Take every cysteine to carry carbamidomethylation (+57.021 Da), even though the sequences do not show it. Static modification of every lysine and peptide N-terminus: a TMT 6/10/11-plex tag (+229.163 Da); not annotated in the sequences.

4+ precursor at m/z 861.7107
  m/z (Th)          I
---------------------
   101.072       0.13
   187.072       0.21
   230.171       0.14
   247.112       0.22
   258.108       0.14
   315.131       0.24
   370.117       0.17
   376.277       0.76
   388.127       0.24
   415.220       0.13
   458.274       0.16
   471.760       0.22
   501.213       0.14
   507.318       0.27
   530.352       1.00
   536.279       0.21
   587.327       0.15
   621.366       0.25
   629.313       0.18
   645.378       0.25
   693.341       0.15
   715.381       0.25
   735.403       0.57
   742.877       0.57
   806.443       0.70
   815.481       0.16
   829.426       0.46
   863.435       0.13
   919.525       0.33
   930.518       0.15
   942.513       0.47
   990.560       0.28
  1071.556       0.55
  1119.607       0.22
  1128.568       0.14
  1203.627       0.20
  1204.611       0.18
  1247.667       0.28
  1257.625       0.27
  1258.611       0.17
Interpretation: EVEQNLEGEQVAALSSGLIQEALANNMK
ID confidence: very high
Modifications: only the fixed ones
Calculated monoisotopic mass: 3442.8019 Da
Mass error: +3.4 ppm
Share of listed intensity explained: 60%
Bonds covered: 16 of 27
Source protein: Microtubule-actin cross-linking factor 1 (Macf1, D3ZHV2)
Residues: 2063-2090
Taxon: Rattus norvegicus
Precursor neutral mass: 3442.814 Da
Annotation: immonium Q at 101.072; internal EG at 187.072; cleaved tag at 230.171; internal EQ at 258.108; internal GEQ at 315.131; y1 at 376.277; y2 at 507.318; b3 at 587.327; y3 at 621.366; b4 at 715.381; y4 at 735.403; y5 at 806.443; b5 at 829.426; y6 at 919.525; b6 at 942.513; y7 at 990.560; b7 at 1071.556; y8 at 1119.607; b8 at 1128.568; y9 at 1247.667; b9 at 1257.625

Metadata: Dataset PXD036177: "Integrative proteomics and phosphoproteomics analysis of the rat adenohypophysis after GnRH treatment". The biological source of the sample is Rattus norvegicus. Experimental condition: material: adenohypophysis; multiplexed conditions: negative control and GnRH (gonadorelin) treated. Digestion of the proteins employed trypsin. Instrument: Q Exactive HF, HCD.